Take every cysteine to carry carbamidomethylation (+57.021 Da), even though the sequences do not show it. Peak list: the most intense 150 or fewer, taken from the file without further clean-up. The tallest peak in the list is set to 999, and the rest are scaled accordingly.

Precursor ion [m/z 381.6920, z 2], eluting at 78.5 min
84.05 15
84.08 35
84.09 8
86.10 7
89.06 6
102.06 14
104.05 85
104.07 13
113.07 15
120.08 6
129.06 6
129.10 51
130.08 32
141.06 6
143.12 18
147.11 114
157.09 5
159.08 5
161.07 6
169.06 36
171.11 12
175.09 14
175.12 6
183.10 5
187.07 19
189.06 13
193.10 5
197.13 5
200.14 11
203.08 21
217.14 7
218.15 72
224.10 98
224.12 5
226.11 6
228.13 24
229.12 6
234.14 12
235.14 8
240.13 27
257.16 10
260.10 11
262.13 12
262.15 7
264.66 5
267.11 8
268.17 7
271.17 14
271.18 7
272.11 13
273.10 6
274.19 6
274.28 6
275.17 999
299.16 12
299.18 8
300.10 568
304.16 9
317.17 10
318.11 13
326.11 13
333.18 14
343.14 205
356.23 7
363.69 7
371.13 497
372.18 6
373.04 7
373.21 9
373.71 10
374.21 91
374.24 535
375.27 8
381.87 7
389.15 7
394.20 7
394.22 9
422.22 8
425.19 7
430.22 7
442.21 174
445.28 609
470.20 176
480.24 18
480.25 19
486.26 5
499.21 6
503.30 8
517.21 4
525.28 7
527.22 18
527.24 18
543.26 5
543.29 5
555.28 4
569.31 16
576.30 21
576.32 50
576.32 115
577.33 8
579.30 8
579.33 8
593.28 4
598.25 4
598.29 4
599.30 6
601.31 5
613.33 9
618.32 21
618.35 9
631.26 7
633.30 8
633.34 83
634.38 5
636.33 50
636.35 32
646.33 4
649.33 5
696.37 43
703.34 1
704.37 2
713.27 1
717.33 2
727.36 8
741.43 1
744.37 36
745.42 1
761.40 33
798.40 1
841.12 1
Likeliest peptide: EGMAVGAK
Est. probability: 0.99
Precursor mass error: -6.2 ppm
Intensity explained: 70%
Observed mass: 761.369 Da
Explained peaks:
* 275.17 = y3
* 445.28 = y5
* 300.10 = b3-H2O
* 374.24 = y4
* 371.13 = b4-H2O
* 470.20 = b5-H2O
* 147.11 = y1
* 104.05 = imm. M
* 633.34 = y7
* 218.15 = y2
* 576.32 = y6
* 169.06 = b2-H2O
* 130.08 = y1-NH3
* 228.13 = internal AVG
* 203.08 = internal MA
* 187.07 = b2
* 527.22 = b6-H2O
* 175.09 = internal MA-CO
* 318.11 = b3
* 260.10 = internal GMA
* 200.14 = y2-H2O
* 317.17 = y7++
* 257.16 = y3-H2O
* 356.23 = y4-H2O
* 389.15 = b4
* 159.08 = a2

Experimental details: Sample details: organism: Helicobacter pylori. Digestion enzyme: trypsin.